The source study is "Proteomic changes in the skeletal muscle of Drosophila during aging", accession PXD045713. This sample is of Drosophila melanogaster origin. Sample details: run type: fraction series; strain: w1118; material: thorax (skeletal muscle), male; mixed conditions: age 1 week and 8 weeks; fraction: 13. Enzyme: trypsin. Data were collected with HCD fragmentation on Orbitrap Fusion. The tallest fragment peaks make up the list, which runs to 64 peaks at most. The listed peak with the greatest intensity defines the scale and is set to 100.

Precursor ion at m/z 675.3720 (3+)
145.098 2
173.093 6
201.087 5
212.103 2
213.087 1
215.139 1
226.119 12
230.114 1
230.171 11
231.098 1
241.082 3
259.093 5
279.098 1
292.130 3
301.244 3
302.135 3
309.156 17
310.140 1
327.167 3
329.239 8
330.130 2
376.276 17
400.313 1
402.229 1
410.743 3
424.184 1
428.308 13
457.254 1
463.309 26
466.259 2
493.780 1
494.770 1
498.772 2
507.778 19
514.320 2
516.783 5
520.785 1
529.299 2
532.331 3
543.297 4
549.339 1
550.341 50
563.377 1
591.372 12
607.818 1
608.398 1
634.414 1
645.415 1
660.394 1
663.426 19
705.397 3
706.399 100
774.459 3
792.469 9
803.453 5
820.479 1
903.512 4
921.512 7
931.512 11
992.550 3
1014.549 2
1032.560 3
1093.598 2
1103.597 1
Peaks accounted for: 376.276 is y1, 463.309 is y2, 550.341 is y3, 663.426 is y4, 792.469 is y5, 921.512 is y6, 992.550 is y7, 1093.598 is y8, 329.239 is b1, 428.308 is b2, 591.372 is b3, 706.399 is b4, 803.453 is b5, 931.512 is b6, 1032.560 is b7, 1103.597 is b8, 532.331 is y3-H2O, 645.415 is y4-H2O, 774.459 is y5-H2O, 1014.549 is b7-H2O, 301.244 is a1, 400.313 is a2, 563.377 is a3, 903.512 is a6, 145.098 is TA-CO internal, 173.093 is TA internal, 201.087 is AE internal, 212.103 is QT-H2O internal, 213.087 is DP internal, 226.119 is PQ internal, 230.114 is QT internal, 231.098 is EE-CO internal, 241.082 is EE-H2O internal, 259.093 is EE internal, 279.098 is YD internal, 302.135 is TAE internal, 309.156 is PQT-H2O internal, 327.167 is PQT internal, 330.130 is AEE internal, 230.171 is whole tag
Leading candidate: (tmt)-VVYDPQTAEELSSK(tmt)
Match confidence: 99%
Close rivals: none
Mods: a TMT 6/10/11-plex tag on the N-terminus and a TMT 6/10/11-plex tag on K14
Elemental formula: C84[13C]8H148N18[15N]2O30
Error: +3.1 ppm
Bond coverage: 13 of 13
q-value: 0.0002